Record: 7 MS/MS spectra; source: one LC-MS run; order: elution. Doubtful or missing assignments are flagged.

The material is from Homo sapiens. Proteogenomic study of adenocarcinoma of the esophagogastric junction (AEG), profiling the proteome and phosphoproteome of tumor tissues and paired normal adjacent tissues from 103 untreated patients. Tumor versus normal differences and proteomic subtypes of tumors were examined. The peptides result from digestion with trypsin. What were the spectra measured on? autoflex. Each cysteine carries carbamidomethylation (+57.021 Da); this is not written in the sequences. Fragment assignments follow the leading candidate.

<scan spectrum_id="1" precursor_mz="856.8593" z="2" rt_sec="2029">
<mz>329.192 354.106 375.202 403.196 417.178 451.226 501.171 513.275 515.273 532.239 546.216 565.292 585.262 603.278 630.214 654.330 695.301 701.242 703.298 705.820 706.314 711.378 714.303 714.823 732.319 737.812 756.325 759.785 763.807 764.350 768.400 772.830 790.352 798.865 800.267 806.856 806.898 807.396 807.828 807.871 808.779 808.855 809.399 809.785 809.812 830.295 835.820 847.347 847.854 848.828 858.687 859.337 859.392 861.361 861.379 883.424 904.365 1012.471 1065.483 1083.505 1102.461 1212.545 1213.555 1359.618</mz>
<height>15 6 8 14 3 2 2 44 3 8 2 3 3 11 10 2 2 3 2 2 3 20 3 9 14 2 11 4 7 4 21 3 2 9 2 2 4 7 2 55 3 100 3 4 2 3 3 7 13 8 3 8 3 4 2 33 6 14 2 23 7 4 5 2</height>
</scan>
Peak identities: 329.192 is y3, 354.106 is b3, 403.196 is b4-H3PO4, 501.171 is b4, 513.275 is y5, 532.239 is b5-H3PO4, 603.278 is b6-H3PO4, 630.214 is b5, 711.378 is y7, 714.823 is y14-H2O^2, 732.319 is b7-H3PO4, 764.350 is y15-H2O^2, 768.400 is y8, 807.871 is precursor-H3PO4^2, 830.295 is b7, 847.347 is b8-H3PO4, 847.854 is precursor-H2O^2, 883.424 is y9, 904.365 is b9-H3PO4, 1012.471 is y10, 1065.483 is y11-H2O, 1083.505 is y11, 1102.461 is b11-H3PO4, 1212.545 is y12, 1213.555 is y12 isotope, 1359.618 is y13
Shortlist:
1. S[+79.9663]VSFEAEN[+0.9840]GPTPSPGR: 90%
Formula: C69H106N19O30P
Error: -2.9 ppm

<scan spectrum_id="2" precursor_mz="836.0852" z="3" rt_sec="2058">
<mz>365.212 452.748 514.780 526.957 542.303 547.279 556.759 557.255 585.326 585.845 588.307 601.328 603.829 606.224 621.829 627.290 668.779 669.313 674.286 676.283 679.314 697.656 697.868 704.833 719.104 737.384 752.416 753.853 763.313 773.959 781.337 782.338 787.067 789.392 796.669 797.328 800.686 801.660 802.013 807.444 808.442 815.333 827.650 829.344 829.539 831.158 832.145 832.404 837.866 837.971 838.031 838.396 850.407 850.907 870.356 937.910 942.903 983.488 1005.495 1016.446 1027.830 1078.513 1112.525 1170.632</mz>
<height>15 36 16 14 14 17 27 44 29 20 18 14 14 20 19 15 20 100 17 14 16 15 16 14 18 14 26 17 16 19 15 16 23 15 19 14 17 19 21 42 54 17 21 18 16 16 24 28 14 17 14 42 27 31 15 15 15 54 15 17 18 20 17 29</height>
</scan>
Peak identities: 452.748 is b10^2, 542.303 is b6, 556.759 is y10^2, 585.326 is b13^2, 669.313 is y12^2, 697.868 is b15^2, 704.833 is y13^2, 807.444 is b9, 850.407 is y16^2, 850.907 is y16^2 isotope, 1112.525 is y10
Shortlist:
1. AATAARPPAPPPAPQPPSPTPS[+79.9663]PPR: 20%
2. AATAARPPAPPPAPQPPS[+79.9663]PTPSPPR: 5%
3. AATAARPPAPPPAPQPPSPT[+79.9663]PSPPR: 5%
4. something unlisted: 70%
The site of the modification is ambiguous.

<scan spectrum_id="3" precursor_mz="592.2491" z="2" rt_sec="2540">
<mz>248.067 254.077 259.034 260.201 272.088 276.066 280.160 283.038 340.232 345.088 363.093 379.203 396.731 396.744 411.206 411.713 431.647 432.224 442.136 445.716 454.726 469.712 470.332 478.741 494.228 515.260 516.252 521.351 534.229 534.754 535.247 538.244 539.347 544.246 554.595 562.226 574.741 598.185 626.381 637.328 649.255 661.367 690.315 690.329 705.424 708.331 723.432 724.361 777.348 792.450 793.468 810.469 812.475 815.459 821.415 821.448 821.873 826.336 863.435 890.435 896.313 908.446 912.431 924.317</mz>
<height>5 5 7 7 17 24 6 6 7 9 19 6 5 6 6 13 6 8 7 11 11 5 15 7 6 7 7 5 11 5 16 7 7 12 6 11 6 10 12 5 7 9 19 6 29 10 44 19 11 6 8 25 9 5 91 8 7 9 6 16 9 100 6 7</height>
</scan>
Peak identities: 248.067 is a2, 260.201 is y2, 276.066 is b2, 345.088 is b3-H2O, 363.093 is b3, 411.206 is y7^2, 442.136 is b4-H2O, 445.716 is y8-H2O^2, 454.726 is y8^2, 470.332 is y4, 539.347 is y5-H3PO4, 562.226 is internal PSS[+79.9663]PL, 626.381 is y6-H3PO4, 637.328 is y5, 723.432 is y7-H3PO4, 724.361 is y6, 810.469 is y8-H3PO4, 821.415 is y7, 826.336 is b8-H3PO4, 890.435 is y8-H2O, 896.313 is a8, 908.446 is y8, 924.317 is b8
Shortlist:
1. DCSPSS[+79.9663]PLKL: 98%
Formula: C46H79N12O20PS
Error: -13.1 ppm

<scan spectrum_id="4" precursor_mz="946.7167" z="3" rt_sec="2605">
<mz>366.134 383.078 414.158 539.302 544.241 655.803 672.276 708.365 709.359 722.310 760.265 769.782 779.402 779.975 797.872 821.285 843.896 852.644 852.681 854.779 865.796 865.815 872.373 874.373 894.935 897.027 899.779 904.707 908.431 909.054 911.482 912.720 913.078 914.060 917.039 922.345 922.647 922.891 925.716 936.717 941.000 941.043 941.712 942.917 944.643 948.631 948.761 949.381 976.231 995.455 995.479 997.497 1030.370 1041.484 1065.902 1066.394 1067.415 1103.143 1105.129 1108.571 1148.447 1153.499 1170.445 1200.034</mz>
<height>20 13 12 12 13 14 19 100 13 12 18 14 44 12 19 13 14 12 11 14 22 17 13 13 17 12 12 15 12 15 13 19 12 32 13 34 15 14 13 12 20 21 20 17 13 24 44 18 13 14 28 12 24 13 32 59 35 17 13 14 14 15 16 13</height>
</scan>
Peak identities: 708.365 is y7, 760.265 is b13-H3PO4^2, 779.402 is y8, 865.796 is b14^2, 908.431 is y9, 914.060 is precursor-H3PO4^3, 922.345 is b15^2, 941.043 is precursor-NH3^3, 995.479 is y10, 1030.370 is b17^2, 1065.902 is b18^2, 1066.394 is b18^2 isotope, 1108.571 is y11
Shortlist:
1. HETS[+79.9663]DHEAEEPDCIISEAPTSPLGH: 70%
2. HET[+79.9663]SDHEAEEPDCIISEAPTSPLGH: 20%
The site of the modification is ambiguous.

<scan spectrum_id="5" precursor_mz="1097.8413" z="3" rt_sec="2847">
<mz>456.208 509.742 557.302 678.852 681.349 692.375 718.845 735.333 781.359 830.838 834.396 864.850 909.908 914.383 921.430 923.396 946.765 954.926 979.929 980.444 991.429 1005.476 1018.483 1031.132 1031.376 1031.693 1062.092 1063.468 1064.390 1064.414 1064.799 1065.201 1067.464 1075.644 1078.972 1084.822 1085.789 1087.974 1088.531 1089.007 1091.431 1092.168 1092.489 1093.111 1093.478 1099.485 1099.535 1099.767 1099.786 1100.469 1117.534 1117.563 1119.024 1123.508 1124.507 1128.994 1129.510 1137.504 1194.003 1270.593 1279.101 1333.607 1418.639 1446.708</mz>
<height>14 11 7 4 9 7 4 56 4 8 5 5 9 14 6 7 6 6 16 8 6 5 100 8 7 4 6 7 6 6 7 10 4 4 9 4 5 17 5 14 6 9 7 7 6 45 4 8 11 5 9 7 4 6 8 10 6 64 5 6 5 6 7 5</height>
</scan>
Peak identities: -
Shortlist: no confident match

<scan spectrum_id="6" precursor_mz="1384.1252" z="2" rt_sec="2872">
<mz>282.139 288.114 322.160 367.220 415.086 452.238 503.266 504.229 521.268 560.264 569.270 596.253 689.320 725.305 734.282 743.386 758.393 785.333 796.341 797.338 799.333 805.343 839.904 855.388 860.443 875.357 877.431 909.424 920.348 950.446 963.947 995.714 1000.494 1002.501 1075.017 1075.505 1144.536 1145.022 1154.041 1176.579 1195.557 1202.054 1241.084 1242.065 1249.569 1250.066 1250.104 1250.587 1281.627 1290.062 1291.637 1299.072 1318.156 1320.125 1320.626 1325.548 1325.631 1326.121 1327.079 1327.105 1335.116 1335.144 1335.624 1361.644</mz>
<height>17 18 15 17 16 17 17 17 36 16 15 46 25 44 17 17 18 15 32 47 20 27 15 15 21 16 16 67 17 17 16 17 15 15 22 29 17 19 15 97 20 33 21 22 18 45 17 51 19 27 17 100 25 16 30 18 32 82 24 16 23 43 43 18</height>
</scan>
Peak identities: 521.268 is b6-H3PO4, 596.253 is y4, 725.305 is y5, 785.333 is b8-H2O, 796.341 is y6, 797.338 is y6 isotope, 877.431 is b10-H3PO4, 909.424 is y7, 1176.579 is y10, 1249.569 is y23-H3PO4^2, 1250.066 is y22^2, 1290.062 is y23-NH3^2, 1327.079 is y24^2
Shortlist:
1. IGPPSS[+79.9663]PSATDKEENPAVLAENCFR with an M+1 precursor: 40%
2. IGPPS[+79.9663]SPSATDKEENPAVLAENCFR with an M+1 precursor: 20%
3. IGPPSSPSAT[+79.9663]DKEENPAVLAENCFR with an M+1 precursor: 15%
4. IGPPSSPS[+79.9663]ATDKEENPAVLAENCFR with an M+1 precursor: 10%
The site of the modification is ambiguous.

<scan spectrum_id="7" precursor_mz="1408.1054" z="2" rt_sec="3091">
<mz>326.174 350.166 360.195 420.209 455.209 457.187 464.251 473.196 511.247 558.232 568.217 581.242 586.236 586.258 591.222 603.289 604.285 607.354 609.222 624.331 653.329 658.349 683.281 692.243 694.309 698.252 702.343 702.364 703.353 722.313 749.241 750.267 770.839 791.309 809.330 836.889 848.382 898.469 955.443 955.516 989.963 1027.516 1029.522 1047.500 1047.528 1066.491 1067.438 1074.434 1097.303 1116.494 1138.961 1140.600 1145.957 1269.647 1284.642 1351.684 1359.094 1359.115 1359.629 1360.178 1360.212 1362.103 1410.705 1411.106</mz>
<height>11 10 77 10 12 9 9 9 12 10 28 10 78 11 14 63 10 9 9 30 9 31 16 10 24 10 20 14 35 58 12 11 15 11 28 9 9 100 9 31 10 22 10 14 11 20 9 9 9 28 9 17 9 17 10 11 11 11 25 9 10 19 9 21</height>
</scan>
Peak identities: 360.195 is y3, 455.209 is internal PDEL, 457.187 is b4, 568.217 is b5-H2O, 586.236 is b5, 586.258 is y5-NH3, 603.289 is y5, 683.281 is b6, 692.243 is internal PGS[+79.9663]PWS, 702.343 is y6, 722.313 is b7-H2O, 809.330 is b8-H3PO4, 898.469 is y8, 1027.516 is y9, 1066.491 is y20-H3PO4^2, 1140.600 is y10, 1269.647 is y11, 1359.115 is precursor-H3PO4^2, 1359.629 is precursor-H3PO4^2 isotope
Shortlist:
1. PTEEEPGS[+79.9663]PWSGPDELEPVVQDGQR: 60%
2. PTEEEPGSPWS[+79.9663]GPDELEPVVQDGQR: 30%
The site of the modification is ambiguous.